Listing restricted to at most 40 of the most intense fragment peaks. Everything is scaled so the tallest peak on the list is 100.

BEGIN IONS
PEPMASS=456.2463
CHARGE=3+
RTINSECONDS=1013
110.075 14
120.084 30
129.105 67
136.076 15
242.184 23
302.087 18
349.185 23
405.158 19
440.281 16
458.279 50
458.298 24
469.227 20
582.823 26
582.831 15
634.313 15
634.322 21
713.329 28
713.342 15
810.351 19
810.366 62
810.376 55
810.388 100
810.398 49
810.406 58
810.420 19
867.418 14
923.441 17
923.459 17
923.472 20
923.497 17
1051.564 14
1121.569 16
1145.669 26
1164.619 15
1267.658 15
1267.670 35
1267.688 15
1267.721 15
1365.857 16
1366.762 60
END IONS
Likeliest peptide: VCLKLPGGSYMAK
Confidence: 99%
Other candidates: -
PTMs: none
Molecular formula: C61H103N15O16S2
Calculated mass: 1365.7149 Da
Precursor mass error: +1.6 ppm
Share of listed intensity explained: 31%
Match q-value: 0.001
From protein: HLA class II histocompatibility antigen, DR beta 5 chain (HLA-DRB5, Q30154)
Observed mass: 1365.717 Da
Annotation: 129.105 [y1-H2O], 136.076 [imm(Y)], 349.185 [y3], 458.279 [internal CLKL], 582.823 [y11++], 634.322 [y12++], 713.329 [y7], 810.376 [y8], 923.472 [y9], 1051.564 [y10], 1164.619 [y11], 1267.658 [y12]

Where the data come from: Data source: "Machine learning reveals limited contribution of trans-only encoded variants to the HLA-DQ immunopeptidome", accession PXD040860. Organism: Homo sapiens. Recorded for this sample: run type: fraction series; strain: IHW09013; material: HLA-homozygous B lymphoblastoid cells; medium: RPMI with 15% fetal bovine serum and sodium pyruvate; extract: HLA-DQ-bound peptides (SPVL3 antibody affinity eluate); fraction: RP-HPLC fraction 21. A protease was not used on the sample before the peptides were measured. Run on TripleTOF 5600.